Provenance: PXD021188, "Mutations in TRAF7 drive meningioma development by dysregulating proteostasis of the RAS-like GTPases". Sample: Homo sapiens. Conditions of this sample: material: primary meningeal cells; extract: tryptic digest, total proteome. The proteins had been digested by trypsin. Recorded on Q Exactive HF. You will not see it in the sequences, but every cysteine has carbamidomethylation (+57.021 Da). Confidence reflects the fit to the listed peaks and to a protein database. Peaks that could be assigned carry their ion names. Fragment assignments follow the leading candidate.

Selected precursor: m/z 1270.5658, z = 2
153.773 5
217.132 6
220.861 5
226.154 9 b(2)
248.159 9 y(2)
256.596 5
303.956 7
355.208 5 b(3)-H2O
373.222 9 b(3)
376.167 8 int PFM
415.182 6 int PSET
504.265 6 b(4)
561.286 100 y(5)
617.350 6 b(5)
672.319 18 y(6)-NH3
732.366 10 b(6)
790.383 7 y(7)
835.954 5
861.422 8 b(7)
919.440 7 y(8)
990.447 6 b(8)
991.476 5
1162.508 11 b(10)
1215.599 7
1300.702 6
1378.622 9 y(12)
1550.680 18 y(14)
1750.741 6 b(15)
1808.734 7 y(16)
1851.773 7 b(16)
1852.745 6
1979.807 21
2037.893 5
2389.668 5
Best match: KPFMLDEEGDTQTEETQPSETK
P(correct): 0.99
Mods: none; Error: -4.0 ppm; Bond coverage: 13 of 21; Residues the ladder does not order: K1-P2, G9-D10, T11-E14, P18-E20, T21-K22